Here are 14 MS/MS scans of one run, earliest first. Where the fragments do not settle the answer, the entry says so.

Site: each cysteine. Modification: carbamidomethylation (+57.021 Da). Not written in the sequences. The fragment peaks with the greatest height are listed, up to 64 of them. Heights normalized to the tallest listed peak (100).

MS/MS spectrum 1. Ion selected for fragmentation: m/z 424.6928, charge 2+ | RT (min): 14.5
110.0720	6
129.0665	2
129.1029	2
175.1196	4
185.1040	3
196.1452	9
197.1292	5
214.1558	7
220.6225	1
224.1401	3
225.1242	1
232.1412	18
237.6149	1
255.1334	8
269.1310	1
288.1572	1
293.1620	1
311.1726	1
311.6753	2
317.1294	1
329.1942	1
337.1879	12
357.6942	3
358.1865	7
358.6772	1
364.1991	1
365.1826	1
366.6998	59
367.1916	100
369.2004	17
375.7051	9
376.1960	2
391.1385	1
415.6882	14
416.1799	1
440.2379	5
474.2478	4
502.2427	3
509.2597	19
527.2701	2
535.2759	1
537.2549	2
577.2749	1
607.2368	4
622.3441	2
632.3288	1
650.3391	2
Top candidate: QIS[Phospho]AHGR (prob. 0.99)
Peaks accounted for: y1 175.1196, y2 232.1412, y3 369.2004, y4 440.2379, y4²⁺ 220.6225, y5 607.2368, y5-H3PO4 509.2597, y5-H3PO4²⁺ 255.1334, y6-H3PO4 622.3441, y6-H3PO4²⁺ 311.6753, b2-H2O 224.1401, b2-NH3 225.1242, b3-H3PO4 311.1726, b3-H2O 391.1385, a2 214.1558, parent-H3PO4²⁺ 375.7051, parent-H2O²⁺ 415.6882, parent-NH3²⁺ 416.1799, immonium H 110.0720

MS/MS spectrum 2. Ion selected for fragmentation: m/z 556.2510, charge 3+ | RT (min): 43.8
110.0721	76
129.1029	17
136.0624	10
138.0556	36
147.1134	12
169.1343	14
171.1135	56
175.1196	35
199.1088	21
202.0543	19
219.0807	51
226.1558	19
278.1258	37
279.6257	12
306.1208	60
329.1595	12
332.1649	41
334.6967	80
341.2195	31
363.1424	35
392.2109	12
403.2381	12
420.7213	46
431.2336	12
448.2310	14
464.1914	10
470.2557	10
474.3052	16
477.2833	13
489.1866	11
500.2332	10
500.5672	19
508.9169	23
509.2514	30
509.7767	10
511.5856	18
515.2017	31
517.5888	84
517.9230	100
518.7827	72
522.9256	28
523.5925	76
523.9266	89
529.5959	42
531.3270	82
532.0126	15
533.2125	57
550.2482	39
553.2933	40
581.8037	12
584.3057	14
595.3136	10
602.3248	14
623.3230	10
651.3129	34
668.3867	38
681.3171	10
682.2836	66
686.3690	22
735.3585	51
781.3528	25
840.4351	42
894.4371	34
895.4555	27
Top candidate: [Gln->pyro-Glu]-QGHGTS[Phospho]PVGDHGSLVR (prob. 0.99)
Peaks accounted for: y1 175.1196, y4 474.3052, y5 531.3270, y6 668.3867, y6²⁺ 334.6967, y7²⁺ 392.2109, y8 840.4351, y8²⁺ 420.7213, y9²⁺ 470.2557, y10²⁺ 518.7827, y13²⁺ 681.3171, y14³⁺ 500.2332, b3 306.1208, b4 363.1424, b5 464.1914, y10-H2O²⁺ 509.7767, y11-H3PO4²⁺ 553.2933, b6-H3PO4 533.2125, a3 278.1258, parent-H3PO4³⁺ 523.5925, parent-H2O³⁺ 550.2482, immonium H 110.0721, parent-H3PO4³⁺ isotope 523.9266

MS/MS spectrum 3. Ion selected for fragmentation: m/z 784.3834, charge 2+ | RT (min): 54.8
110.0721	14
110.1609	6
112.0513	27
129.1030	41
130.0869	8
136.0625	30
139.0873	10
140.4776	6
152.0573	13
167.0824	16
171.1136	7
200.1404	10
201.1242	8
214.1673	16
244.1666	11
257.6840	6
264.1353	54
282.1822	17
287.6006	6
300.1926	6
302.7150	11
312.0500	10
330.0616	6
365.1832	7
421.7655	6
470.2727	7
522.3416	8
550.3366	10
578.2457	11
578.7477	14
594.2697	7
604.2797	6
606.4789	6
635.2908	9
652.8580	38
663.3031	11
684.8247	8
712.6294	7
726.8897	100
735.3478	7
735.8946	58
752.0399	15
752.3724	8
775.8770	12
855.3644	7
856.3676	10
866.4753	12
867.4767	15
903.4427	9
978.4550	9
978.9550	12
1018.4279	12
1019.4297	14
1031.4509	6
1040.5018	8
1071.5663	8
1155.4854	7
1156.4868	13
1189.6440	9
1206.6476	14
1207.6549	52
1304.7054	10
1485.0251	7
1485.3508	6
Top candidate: VTVLHYS[Phospho]GNVSSPK (prob. 0.50); else VTVLHYSGNVSS[Phospho]PK (prob. 0.20); else VTVLHYSGNVS[Phospho]SPK (prob. 0.15)
Localization is not certain.
Peaks accounted for (first sequence): y2 244.1666, y8 855.3644, y9 1018.4279, y10 1155.4854, y10²⁺ 578.2457, b2 201.1242, b3 300.1926, b5 550.3366, y1-H2O 129.1030, y1-NH3 130.0869, b3-H2O 282.1822, a5 522.3416, immonium H 110.0721, y10²⁺ isotope 578.7477, y9 isotope 1019.4297

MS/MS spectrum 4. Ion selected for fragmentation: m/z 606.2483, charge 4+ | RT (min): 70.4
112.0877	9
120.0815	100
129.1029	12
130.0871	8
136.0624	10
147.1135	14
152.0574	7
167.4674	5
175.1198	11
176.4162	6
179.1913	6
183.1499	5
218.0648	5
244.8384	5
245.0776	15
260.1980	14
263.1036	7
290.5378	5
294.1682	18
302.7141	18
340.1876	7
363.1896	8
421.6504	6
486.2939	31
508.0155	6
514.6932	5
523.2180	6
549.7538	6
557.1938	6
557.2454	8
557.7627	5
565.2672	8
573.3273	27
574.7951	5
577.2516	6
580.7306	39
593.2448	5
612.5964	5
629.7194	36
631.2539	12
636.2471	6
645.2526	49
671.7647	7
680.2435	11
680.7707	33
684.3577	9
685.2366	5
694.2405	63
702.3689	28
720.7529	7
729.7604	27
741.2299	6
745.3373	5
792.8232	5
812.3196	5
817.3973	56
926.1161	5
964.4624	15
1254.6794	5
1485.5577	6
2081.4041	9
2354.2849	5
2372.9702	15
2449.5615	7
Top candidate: RHS[Phospho]WHDEDDEAFDESPELK (prob. 0.99)
Peaks accounted for: y1 147.1135, y2 260.1980, y4 486.2939, y5 573.3273, y6 702.3689, y7 817.3973, y8 964.4624, b2 294.1682, b7²⁺ 514.6932, b9²⁺ 629.7194, b10²⁺ 694.2405, b11²⁺ 729.7604, y1-H2O 129.1029, y1-NH3 130.0871, y6-H2O 684.3577, b3-H3PO4 363.1896, b8-H3PO4²⁺ 523.2180, b9-H3PO4²⁺ 580.7306, b10-H3PO4²⁺ 645.2526, b10-H2O²⁺ 685.2366, b11-H3PO4²⁺ 680.7707, b11-H2O²⁺ 720.7529, DE internal 245.0776, FD internal 263.1036, PEL internal 340.1876, immonium R-NH3 112.0877, immonium F 120.0815

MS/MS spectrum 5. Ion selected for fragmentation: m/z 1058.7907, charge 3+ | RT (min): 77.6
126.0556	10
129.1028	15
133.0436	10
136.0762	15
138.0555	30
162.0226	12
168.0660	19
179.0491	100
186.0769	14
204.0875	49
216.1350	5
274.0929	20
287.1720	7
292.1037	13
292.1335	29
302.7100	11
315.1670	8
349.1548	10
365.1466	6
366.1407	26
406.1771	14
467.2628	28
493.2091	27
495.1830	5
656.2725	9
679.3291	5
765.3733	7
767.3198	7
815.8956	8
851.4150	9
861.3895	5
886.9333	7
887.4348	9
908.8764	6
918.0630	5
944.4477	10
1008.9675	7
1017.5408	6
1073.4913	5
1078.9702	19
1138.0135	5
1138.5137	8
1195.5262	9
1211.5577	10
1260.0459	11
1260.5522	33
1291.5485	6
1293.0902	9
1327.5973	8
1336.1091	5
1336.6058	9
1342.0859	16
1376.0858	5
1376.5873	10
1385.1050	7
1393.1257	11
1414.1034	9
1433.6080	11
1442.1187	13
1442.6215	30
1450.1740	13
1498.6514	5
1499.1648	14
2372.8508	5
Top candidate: KSPAT[Phospho]PQAKPDGVTATAADEEEDEYSGGLC (prob. 0.90); else KS[Phospho]PATPQAKPDGVTATAADEEEDEYSGGLC (prob. 0.10)
Localization is not certain.
Peaks accounted for (first sequence): y1 179.0491, y2 292.1335, y3 349.1548, y4 406.1771, y5 493.2091, y6 656.2725, b2 216.1350, b8 861.3895, b13²⁺ 679.3291, b15²⁺ 765.3733, b16²⁺ 815.8956, b17²⁺ 851.4150, b18²⁺ 886.9333, b19²⁺ 944.4477, b20²⁺ 1008.9675, b21²⁺ 1073.4913, b22²⁺ 1138.0135, b23²⁺ 1195.5262, b24²⁺ 1260.0459, b26²⁺ 1385.1050, b28²⁺ 1442.1187, b29²⁺ 1498.6514, b5-H3PO4 467.2628, b26-H3PO4²⁺ 1336.1091, b26-H2O²⁺ 1376.0858, b26-NH3²⁺ 1376.5873, b28-H3PO4²⁺ 1393.1257, b28-NH3²⁺ 1433.6080, ATAA internal 315.1670, YSGG internal 365.1466, immonium C(cam) 133.0436, immonium Y 136.0762, b18²⁺ isotope 887.4348, b22²⁺ isotope 1138.5137, b26-H3PO4²⁺ isotope 1336.6058, b28²⁺ isotope 1442.6215, b29²⁺ isotope 1499.1648

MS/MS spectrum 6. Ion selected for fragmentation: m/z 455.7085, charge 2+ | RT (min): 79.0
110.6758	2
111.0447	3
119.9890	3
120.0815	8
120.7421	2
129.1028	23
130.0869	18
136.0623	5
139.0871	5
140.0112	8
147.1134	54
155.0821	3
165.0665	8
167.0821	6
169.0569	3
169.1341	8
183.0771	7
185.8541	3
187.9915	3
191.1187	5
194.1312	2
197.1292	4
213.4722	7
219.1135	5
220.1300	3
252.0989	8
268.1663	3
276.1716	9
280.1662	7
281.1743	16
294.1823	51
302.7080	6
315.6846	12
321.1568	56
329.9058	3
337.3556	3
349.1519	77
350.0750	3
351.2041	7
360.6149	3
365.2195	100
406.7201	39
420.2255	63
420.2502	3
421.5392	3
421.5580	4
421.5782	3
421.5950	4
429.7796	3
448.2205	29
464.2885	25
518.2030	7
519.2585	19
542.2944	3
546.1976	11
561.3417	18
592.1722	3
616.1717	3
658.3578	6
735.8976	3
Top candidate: [Gln->pyro-Glu]-QAS[Phospho]PVAFK (prob. 0.99)
Peaks accounted for: y1 147.1134, y2 294.1823, y3 365.2195, y4 464.2885, y5 561.3417, y5²⁺ 281.1743, b2 183.0771, b3 350.0750, b5 546.1976, y1-H2O 129.1028, y1-NH3 130.0869, y2-H2O 276.1716, y6-H3PO4²⁺ 315.6846, y7-H3PO4²⁺ 351.2041, b2-H2O 165.0665, b3-H3PO4 252.0989, b4-H3PO4 349.1519, b5-H3PO4 448.2205, b6-H3PO4 519.2585, a2 155.0821, a5 518.2030, parent-H3PO4²⁺ 406.7201, PV-CO internal 169.1341, AF-CO internal 191.1187, PV internal 197.1292, AF internal 219.1135, PVA internal 268.1663, immonium F 120.0815

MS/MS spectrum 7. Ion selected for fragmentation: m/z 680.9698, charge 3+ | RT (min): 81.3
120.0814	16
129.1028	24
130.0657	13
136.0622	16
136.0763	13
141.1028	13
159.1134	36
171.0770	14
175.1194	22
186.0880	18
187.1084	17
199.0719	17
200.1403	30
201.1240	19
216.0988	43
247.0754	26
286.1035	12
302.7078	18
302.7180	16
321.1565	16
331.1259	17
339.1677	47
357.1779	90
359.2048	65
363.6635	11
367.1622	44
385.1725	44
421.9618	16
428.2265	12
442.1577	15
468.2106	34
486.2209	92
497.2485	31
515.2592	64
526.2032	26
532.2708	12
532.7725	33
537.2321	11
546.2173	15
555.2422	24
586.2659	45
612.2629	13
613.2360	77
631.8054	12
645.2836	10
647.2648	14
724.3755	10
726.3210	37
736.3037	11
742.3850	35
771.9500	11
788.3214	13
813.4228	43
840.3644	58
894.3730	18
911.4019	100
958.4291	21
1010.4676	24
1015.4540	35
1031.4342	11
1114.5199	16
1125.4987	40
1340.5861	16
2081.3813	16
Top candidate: [Gln->pyro-Glu]-QSSVTSQSQDVANLSS[Phospho]PSR (prob. 0.99)
Peaks accounted for: y1 175.1194, y3 359.2048, y4 526.2032, y5 613.2360, y6 726.3210, y6²⁺ 363.6635, y7 840.3644, y8 911.4019, y9 1010.4676, y10 1125.4987, y12 1340.5861, b2 199.0719, b3 286.1035, b4 385.1725, b5 486.2209, b10 1031.4342, y4-H3PO4 428.2265, y5-H3PO4 515.2592, y7-H3PO4 742.3850, y8-H3PO4 813.4228, y8-NH3 894.3730, b4-H2O 367.1622, b5-H2O 468.2106, b6-H2O 555.2422, a2 171.0770, a4 357.1779, SV-CO internal 159.1134, AN internal 186.0880, SV internal 187.1084, VT internal 201.1240, SQ internal 216.0988, SQD internal 331.1259

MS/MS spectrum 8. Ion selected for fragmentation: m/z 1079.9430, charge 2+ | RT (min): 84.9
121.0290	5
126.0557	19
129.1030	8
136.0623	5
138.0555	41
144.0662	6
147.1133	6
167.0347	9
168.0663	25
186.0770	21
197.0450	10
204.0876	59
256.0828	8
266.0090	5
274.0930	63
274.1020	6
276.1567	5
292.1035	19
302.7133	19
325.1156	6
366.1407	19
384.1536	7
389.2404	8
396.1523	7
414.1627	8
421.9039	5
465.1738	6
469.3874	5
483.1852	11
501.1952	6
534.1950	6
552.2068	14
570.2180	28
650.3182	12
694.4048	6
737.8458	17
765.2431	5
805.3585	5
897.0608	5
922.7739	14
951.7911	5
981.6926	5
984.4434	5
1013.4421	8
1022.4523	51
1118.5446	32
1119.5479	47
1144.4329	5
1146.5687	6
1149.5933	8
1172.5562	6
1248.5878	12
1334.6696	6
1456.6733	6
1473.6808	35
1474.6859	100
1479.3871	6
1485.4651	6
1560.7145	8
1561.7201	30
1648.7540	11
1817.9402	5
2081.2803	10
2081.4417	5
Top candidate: GESS[Phospho]ASSPEEPEEITCLEK (prob. 0.55); else GESSAS[Phospho]SPEEPEEITCLEK (prob. 0.30)
Localization is not certain.
Peaks accounted for (first sequence): y1 147.1133, y2 276.1567, y3 389.2404, y5 650.3182, y9 1118.5446, y12 1473.6808, y13 1560.7145, b3 274.1020, y1-H2O 129.1030, b5-H3PO4 414.1627, b6-H3PO4 501.1952, b8-H2O 765.2431

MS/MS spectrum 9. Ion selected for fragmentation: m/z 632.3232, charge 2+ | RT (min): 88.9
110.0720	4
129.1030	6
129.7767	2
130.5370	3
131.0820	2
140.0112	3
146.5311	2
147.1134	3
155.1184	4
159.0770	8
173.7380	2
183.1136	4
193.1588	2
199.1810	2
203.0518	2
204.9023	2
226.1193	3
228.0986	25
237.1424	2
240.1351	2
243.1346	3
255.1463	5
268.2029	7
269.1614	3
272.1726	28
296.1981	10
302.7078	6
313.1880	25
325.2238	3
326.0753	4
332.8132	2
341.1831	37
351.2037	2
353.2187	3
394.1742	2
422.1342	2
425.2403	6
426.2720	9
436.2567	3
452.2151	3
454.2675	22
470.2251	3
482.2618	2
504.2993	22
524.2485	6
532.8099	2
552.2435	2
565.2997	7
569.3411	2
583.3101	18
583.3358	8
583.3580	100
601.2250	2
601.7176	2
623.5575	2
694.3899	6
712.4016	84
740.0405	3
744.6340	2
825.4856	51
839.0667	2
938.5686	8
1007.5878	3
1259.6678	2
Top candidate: TGS[Phospho]LIEPTIPR (prob. 0.99)
Peaks accounted for: y2 272.1726, y5 583.3580, y6 712.4016, y7 825.4856, y8 938.5686, b2 159.0770, b3 326.0753, b5 552.2435, y2-NH3 255.1463, y6-H2O 694.3899, y9-H3PO4 1007.5878, y9-H3PO4²⁺ 504.2993, y10-H3PO4²⁺ 532.8099, b3-H3PO4 228.0986, b4-H3PO4 341.1831, b5-H3PO4 454.2675, b6-H3PO4 583.3101, a2 131.0820, a5 524.2485, parent-H3PO4²⁺ 583.3358, IE internal 243.1346, S[Phospho]LI internal 394.1742

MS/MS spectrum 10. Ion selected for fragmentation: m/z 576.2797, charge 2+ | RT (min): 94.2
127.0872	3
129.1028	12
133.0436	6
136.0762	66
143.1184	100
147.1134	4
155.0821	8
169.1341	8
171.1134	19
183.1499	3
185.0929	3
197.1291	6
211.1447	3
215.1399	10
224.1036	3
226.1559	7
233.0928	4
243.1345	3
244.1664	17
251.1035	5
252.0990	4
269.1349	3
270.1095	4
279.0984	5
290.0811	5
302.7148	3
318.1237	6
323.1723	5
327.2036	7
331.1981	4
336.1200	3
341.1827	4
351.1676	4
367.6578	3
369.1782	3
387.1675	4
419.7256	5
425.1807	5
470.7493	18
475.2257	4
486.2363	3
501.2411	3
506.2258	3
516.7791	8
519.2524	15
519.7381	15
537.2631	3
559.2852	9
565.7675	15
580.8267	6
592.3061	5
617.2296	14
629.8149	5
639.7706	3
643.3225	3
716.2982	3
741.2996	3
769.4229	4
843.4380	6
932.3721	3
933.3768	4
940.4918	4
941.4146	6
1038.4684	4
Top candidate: IPSLGWS[Phospho]PSK (prob. 0.75); else IPSLGWS[Phospho]SPK (prob. 0.15)
Two adjacent residues could be the other way round.
Peaks accounted for (first sequence): y1 147.1134, y3 331.1981, y6 741.2996, y8 941.4146, y9 1038.4684, y9²⁺ 519.7381, b2 211.1447, y1-H2O 129.1028, y6-H3PO4 643.3225, y8-H3PO4 843.4380, y9-H3PO4 940.4918, y9-H3PO4²⁺ 470.7493, a2 183.1499

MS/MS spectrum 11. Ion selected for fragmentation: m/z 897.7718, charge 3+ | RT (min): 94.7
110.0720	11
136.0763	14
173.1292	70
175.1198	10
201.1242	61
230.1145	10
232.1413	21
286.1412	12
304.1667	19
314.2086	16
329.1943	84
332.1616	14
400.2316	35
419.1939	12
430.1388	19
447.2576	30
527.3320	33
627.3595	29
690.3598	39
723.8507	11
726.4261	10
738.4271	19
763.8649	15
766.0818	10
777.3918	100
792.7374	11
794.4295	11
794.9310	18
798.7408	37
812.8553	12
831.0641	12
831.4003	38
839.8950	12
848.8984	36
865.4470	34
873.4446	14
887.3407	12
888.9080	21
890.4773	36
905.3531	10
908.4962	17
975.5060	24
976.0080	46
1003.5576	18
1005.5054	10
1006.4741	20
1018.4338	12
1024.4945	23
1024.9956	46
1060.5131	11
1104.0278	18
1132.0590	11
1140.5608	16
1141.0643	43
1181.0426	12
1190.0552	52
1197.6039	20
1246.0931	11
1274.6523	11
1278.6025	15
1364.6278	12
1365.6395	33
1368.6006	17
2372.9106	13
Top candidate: SLLGDSAPTLHLNKGT[Phospho]PSQS[Phospho]PVVGR (prob. 0.75); else SLLGDSAPTLHLNKGT[Phospho]PS[Phospho]QSPVVGR (prob. 0.10)
Localization is not certain.
Peaks accounted for (first sequence): y1 175.1198, y2 232.1413, y5 527.3320, y9 1006.4741, y18²⁺ 1024.4945, y23²⁺ 1246.0931, y23³⁺ 831.0641, b2 201.1242, b3 314.2086, b22²⁺ 1181.0426, y9-H3PO4 908.4962, y18-H3PO4²⁺ 975.5060, y22-H3PO4²⁺ 1140.5608, b16-H3PO4²⁺ 794.4295, b22-H3PO4²⁺ 1132.0590, a2 173.1292, LGD internal 286.1412, immonium H 110.0720, b16-H3PO4²⁺ isotope 794.9310, y18-H3PO4²⁺ isotope 976.0080, y18²⁺ isotope 1024.9956

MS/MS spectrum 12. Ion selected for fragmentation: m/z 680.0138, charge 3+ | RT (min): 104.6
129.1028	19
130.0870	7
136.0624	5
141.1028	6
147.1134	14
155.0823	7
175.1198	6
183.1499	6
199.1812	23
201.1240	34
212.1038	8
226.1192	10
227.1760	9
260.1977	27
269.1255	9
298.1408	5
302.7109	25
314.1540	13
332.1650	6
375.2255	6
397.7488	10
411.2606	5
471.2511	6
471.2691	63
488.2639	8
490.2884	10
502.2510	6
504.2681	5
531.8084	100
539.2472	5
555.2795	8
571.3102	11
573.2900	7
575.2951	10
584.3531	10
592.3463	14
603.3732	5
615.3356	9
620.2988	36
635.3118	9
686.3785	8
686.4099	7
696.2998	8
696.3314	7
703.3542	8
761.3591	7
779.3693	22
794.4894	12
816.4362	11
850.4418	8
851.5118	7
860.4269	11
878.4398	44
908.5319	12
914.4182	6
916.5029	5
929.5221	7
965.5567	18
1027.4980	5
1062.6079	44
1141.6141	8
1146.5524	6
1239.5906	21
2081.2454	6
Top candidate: LSPPGGS[Phospho]GSGVPGGGPLLPAAGR (prob. 0.55); else LSPPGGSGS[Phospho]GVPGGGPLLPAAGR (prob. 0.35); else LS[Phospho]PPGGSGSGVPGGGPLLPAAGR (prob. 0.10)
Localization is not certain.
Peaks accounted for (first sequence): y1 175.1198, y5 471.2691, y6 584.3531, y8 794.4894, y8²⁺ 397.7488, y9 851.5118, y10 908.5319, y11 965.5567, y12 1062.6079, y12²⁺ 531.8084, b2 201.1240, b8-H3PO4 635.3118, b10-H3PO4 779.3693, b11-H3PO4 878.4398, b15-H3PO4 1146.5524, PG internal 155.0823, LL-CO internal 199.1812, PGG internal 212.1038, LL internal 227.1760, PGGG internal 269.1255

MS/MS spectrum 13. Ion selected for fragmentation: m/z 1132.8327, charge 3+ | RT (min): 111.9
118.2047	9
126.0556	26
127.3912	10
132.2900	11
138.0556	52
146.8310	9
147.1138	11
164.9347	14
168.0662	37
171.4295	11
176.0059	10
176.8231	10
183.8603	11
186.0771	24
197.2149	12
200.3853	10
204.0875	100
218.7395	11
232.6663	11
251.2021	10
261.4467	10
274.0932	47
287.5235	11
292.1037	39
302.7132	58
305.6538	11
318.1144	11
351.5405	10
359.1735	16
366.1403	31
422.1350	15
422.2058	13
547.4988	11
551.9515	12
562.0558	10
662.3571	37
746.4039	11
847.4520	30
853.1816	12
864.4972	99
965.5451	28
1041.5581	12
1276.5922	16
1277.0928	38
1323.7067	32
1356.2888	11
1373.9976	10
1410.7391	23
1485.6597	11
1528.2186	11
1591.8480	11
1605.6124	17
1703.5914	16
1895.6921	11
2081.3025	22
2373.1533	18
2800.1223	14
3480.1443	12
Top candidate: GEGSSS[Phospho]FLSETCHEDPSVSPNFTPPNPQALK (prob. 0.35); else GEGSS[Phospho]SFLSETCHEDPSVSPNFTPPNPQALK (prob. 0.25); else GEGS[Phospho]SSFLSETCHEDPSVSPNFTPPNPQALK (prob. 0.25)
Localization is not certain.
Peaks accounted for (first sequence): y1 147.1138, y8 864.4972, y9 965.5451, y12 1323.7067, y12²⁺ 662.3571, y13 1410.7391, y16²⁺ 847.4520, y23²⁺ 1276.5922, b15 1703.5914, y14-H2O²⁺ 746.4039, y28-H3PO4²⁺ 1528.2186, b15-H3PO4 1605.6124, PNF internal 359.1735, y23²⁺ isotope 1277.0928

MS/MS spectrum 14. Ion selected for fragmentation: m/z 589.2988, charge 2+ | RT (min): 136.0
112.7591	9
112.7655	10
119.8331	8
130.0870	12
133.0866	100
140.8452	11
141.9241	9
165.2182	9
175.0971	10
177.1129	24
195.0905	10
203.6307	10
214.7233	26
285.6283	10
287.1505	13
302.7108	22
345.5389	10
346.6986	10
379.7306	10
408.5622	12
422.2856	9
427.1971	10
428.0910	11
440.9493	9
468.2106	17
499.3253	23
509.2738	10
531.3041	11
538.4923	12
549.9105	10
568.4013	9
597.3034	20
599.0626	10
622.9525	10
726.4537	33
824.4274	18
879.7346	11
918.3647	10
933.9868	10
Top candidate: [Gln->pyro-Glu]-QELGGLGIS[Phospho]IK (prob. 0.90)
Peaks accounted for: y3 427.1971, y5 597.3034, y8 824.4274, b5 468.2106, y1-NH3 130.0870, y5-H3PO4 499.3253, y8-H3PO4 726.4537

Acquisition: Sample organism: Homo sapiens. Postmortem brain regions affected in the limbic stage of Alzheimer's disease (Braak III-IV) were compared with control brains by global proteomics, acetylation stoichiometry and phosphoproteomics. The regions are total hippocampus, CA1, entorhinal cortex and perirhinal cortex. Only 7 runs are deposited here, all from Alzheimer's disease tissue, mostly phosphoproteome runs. Experimental condition: material: brain tissue, perirhinal cortex; clinical group: Alzheimer's disease (Braak stage III-IV); extract: Fe(III)-IMAC phosphopeptide enrichment. Cleavage enzyme: trypsin. Run on Q Exactive HF, fragmented with HCD.